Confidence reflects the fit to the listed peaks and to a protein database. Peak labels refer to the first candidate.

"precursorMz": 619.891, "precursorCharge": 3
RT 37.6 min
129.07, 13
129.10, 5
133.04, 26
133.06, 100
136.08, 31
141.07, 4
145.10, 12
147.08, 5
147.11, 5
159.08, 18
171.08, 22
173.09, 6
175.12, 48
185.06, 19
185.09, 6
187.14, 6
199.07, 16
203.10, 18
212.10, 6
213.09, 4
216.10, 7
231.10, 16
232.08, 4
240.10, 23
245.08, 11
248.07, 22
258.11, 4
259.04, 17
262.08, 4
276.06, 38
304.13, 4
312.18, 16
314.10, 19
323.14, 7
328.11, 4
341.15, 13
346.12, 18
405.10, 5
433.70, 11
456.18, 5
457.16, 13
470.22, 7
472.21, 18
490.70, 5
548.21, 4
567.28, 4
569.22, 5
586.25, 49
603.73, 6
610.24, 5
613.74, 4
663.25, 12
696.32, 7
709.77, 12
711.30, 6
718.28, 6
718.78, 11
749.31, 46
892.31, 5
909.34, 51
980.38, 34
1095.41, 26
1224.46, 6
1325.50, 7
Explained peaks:
- 175.12: y1 +R
- 312.18: y2 +H
- 472.21: y3 +C[+57.0215]
- 586.25: y4 +N
- 749.31: y5 +Y
- 909.34: y6 +C[+57.0215]
- 980.38: y7 +A
- 490.70: y7++
- 1095.41: y8 +D
- 548.21: y8++
- 1224.46: y9 +E
- 1325.50: y10 +T
- 663.25: y10++
- 276.06: b2 +DC[+57.0215]
- 405.10: b3 +E
- 569.22: y4-NH3
- 892.31: y6-NH3
- 603.73: y9-H2O++
- 718.28: y11-H2O++
- 718.78: y11-NH3++
- 248.07: a2
- 203.10: internal-TE-CO
- 213.09: internal-TE-H2O
- 231.10: internal-TE
- 240.10: internal-EQ-H2O
- 245.08: internal-ED
- 258.11: internal-EQ
- 328.11: internal-TED-H2O
- 346.12: internal-TED
- 133.04: immonium C(cam)
- 136.08: immonium Y
Top candidate: DC[+57.0215]EQTEDAC[+57.0215]YNC[+57.0215]HR
How sure: almost certain
Mods: carbamidomethylation on C2, carbamidomethylation on C9 and carbamidomethylation on C12
Formula: C70H104N24O30S3
Theoretical neutral mass: 1856.6512 Da
Bond coverage: 12 of 13
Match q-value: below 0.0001
Organism: Danio rerio
Residues the ladder does not order: D1-C2

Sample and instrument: Origin (species): Danio rerio. Sample conditions: material: whole larvae; time: 6 days post fertilization. The protease used was trypsin. Instrument | Q Exactive.